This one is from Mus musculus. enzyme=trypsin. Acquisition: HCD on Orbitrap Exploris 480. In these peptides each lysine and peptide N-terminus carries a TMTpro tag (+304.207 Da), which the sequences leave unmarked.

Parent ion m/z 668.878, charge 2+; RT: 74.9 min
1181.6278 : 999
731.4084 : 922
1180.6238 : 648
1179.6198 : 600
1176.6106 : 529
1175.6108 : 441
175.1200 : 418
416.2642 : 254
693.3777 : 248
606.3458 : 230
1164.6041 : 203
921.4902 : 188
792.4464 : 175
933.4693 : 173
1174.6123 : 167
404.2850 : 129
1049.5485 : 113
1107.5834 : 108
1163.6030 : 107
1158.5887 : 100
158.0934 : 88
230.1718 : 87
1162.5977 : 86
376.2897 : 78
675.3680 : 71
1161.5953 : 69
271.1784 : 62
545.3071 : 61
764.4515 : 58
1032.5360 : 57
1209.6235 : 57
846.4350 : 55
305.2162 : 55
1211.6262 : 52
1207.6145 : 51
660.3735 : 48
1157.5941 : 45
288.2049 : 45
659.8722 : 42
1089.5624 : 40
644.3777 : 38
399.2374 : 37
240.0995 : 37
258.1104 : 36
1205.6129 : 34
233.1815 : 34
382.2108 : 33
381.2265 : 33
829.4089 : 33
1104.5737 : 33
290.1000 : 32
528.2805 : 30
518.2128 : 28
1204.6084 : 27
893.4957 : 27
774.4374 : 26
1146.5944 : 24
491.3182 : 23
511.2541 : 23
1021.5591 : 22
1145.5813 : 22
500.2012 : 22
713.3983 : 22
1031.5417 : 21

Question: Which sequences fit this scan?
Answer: VSDSVEQLR
Confidence: high

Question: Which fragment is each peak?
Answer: {"y6": 731.4084, "y1": 175.1200, "y3": 416.2642, "b4": 693.3777, "b3": 606.3458, "b6": 921.4902, "b5": 792.4464, "y8": 933.4693, "b1": 404.2850, "b7": 1049.5485, "y1-NH3": 158.0934, "a1": 376.2897, "b4-H2O": 675.3680, "y2-NH3": 271.1784, "y4": 545.3071, "a5": 764.4515, "y7": 846.4350, "intact tag": 305.2162, "p-H2O^2 M+1": 660.3735, "y2": 288.2049, "p-H2O^2": 659.8722, "y5": 644.3777, "y3-NH3": 399.2374, "internal-EQ-H2O": 240.0995, "internal-EQ": 258.1104, "y7-NH3": 829.4089, "internal-SDS": 290.1000, "y4-NH3": 528.2805, "a6": 893.4957, "b5-H2O": 774.4374, "b2": 491.3182, "a7": 1021.5591, "y6-H2O": 713.3983, "b7-H2O": 1031.5417}